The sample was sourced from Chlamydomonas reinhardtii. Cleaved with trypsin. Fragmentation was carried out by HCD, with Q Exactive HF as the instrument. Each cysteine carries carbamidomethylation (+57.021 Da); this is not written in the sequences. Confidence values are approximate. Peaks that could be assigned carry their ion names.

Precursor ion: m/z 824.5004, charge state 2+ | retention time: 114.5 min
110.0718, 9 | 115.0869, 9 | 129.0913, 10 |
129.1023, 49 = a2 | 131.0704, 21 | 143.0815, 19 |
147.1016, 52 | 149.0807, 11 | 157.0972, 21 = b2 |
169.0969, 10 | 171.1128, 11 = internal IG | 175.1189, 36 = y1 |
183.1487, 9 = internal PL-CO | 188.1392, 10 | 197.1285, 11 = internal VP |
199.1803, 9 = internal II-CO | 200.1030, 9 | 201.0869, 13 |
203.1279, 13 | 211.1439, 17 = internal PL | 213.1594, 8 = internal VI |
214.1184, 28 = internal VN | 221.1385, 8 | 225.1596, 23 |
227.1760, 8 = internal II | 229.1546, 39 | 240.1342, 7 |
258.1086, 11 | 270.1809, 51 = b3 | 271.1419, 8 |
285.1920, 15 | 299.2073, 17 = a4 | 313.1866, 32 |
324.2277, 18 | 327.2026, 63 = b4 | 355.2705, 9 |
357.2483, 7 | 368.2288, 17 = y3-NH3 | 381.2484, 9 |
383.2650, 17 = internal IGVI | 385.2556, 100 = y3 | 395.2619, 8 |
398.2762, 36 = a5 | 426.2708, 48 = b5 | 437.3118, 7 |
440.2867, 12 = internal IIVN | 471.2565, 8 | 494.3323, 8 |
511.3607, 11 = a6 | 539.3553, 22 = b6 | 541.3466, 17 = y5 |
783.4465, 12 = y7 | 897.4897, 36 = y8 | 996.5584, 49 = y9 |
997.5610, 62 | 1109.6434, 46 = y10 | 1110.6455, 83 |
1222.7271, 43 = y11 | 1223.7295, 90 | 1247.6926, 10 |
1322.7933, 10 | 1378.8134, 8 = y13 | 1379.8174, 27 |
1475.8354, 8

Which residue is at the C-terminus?
R, arginine.

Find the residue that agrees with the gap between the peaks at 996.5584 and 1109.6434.
The step is 113.0850; leucine or isoleucine (L/I) has residue mass 113.0841 and matches it.

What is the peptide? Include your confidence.
GVIGVIIVNNQGVPLR (confidence 99%)

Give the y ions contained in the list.
y1, y3, y5, y7, y8, y9, y10, y11 and y13.

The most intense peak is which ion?
m/z 385.2556 is due to y3, that is, the last 3 residues (PLR), charge 1+.

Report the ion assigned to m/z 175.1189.
m/z 175.1189 is assigned as y1, that is, the last residue (R), charge 1+.

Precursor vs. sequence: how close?
From the calculated m/z, 824.4989, an error of +1.9 ppm follows.